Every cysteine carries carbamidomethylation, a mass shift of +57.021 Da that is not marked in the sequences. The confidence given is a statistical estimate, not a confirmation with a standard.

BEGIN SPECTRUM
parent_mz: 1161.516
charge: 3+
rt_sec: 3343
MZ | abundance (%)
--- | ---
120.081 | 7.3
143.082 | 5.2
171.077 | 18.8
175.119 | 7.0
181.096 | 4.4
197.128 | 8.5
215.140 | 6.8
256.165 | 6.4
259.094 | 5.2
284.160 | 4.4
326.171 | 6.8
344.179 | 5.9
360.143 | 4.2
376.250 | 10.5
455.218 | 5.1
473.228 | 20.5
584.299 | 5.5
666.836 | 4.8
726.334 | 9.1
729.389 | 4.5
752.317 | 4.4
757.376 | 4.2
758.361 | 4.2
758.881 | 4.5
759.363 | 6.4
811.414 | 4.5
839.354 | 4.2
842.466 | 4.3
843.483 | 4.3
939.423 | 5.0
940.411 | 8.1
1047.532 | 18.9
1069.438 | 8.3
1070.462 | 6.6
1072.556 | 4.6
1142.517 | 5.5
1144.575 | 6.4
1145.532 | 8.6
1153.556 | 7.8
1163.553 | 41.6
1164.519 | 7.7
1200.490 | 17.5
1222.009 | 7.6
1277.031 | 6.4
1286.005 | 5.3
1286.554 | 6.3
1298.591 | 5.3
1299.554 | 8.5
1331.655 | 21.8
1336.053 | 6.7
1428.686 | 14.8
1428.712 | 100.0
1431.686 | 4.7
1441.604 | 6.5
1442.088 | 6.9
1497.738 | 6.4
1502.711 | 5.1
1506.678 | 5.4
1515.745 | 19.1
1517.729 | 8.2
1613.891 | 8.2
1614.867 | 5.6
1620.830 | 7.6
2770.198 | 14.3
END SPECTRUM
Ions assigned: b2-H2O 197.128, b2 215.140, b3-H2O 326.171, b3 344.179, b4-H2O 455.218, b4 473.228, y6 752.317, y7 839.354, y8 940.411, y9 1069.438, y10 1200.490, y11 1299.554
Proposed sequence: LTEELQTVENGYHDNPTLEVMETSSEMQ[+0.9840]EK
Certainty: medium
Precursor neutral mass: 3481.526 Da

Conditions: The sample was taken from Homo sapiens. The sample: material: laser-microdissected glomeruli (FFPE kidney biopsy). Peptides were generated by digestion with trypsin.